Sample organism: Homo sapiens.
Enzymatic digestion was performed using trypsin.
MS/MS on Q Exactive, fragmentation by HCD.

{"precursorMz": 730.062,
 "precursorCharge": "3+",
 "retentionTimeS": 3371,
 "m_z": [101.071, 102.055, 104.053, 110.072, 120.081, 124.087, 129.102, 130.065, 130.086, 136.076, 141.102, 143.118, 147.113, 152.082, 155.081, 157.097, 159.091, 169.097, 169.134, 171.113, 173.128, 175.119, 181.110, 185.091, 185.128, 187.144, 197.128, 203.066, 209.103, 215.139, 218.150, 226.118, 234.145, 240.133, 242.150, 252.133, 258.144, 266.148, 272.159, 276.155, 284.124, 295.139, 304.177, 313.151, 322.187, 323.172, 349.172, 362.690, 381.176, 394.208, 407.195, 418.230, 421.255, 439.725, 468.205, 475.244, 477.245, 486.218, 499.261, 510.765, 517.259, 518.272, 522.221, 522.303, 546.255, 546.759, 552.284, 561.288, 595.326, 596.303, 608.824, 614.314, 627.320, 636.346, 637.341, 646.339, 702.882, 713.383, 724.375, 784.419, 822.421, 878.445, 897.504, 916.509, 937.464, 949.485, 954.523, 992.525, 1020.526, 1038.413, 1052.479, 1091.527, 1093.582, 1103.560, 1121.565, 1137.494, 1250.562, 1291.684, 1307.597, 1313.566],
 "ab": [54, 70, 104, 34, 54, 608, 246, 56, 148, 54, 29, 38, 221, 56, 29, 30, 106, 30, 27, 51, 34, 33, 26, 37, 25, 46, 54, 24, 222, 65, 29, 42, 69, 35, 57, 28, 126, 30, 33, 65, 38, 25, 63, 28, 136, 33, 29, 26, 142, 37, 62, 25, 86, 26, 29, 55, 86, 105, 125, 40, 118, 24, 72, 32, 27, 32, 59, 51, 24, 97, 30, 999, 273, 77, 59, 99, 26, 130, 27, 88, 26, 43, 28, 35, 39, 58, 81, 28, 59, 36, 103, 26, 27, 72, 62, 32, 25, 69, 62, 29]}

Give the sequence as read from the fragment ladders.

Neutral precursor mass: 2187.164 Da, from m/z 730.062 at charge 3+.

For the y series, read from the C-terminus and start from water plus a proton (19.018):
y1 147.113: +128.095 = K
y2 234.145: +87.032 = S
y3 349.172: +115.027 = D
y5 517.259: +168.087 = possibly A + P
y6 614.314: +97.055 = P
y7 713.383: +99.069 = V
y8 784.419: +71.036 = A
y9 897.504: +113.085 = L/I
y10 954.523: +57.019 = G
Gap from the last y ion to MH+: 1233.65 = a gap that this step does not resolve

b ions in order from the N-terminus, measured from a proton (1.007):
b 499.261: +498.254 = a gap that this step does not resolve
b 627.320: +128.059 = Q
b 724.375: +97.055 = P
b 878.445: +154.070 = possibly G + P
b 949.485: +71.040 = A
b 1020.526: +71.041 = A
b 1121.565: +101.039 = T
b 1291.684: +170.119 = possibly A + V, or G + L/I

From b 1121.565, y 954.523 and the neutral mass: 113.09 = L/I

Result: [498.254 Da]QP[154.070 Da]AATLGLAVP[168.087 Da]DSK, incomplete where a mass is shown. L stands for leucine or isoleucine, which have the same mass.

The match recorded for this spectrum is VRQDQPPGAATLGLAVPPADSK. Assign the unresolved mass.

498.254 Da is VRQD, whose residues add up to 498.255.
154.070 Da is PG, whose residues add up to 154.074.
168.087 Da is PA, whose residues add up to 168.090.
Whole peptide: calculated 2187.165 Da, measured 2187.164.

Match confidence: 99%
Ion assignments: 147.113 is y1 | 234.145 is y2 | 349.172 is y3 | 517.259 is y5 | 614.314 is y6 | 713.383 is y7 | 784.419 is y8 | 897.504 is y9 | 954.523 is y10 | 499.261 is b4 | 627.320 is b5 | 724.375 is b6 | 362.690 is b6++ | 878.445 is b8 | 439.725 is b8++ | 949.485 is b9 | 475.244 is b9++ | 1020.526 is b10 | 510.765 is b10++ | 1121.565 is b11 | 561.288 is b11++ | 1291.684 is b13 | 646.339 is b13++ | 702.882 is b14++ | 129.102 is y1-H2O | 130.086 is y1-NH3 | 596.303 is y6-H2O | 120.081 is b2-NH3++ | 1103.560 is b11-H2O | 552.284 is b11-H2O++ | 608.824 is b12-H2O++ | 637.341 is b13-H2O++ | 992.525 is a10 | 141.102 is int(PA-CO) | 143.118 is int(LG-CO) | 155.081 is int(PG) | 169.097 is int(PA) | 169.134 is int(VP-CO) | 171.113 is int(LG) | 185.128 is int(LA) | 187.144 is int(TL-CO) | 197.128 is int(VP) | 203.066 is int(DS) | 215.139 is int(TL) | 226.118 is int(QP) | 242.150 is int(GLA) | 252.133 is int(PPG) | 266.148 is int(PPA) | 272.159 is int(TLG) | 284.124 is int(PAD) | 323.172 is int(QPP) | 381.176 is int(PPAD) | 394.208 is int(PPGAA) | 468.205 is int(PPADS) | 101.071 is immonium Q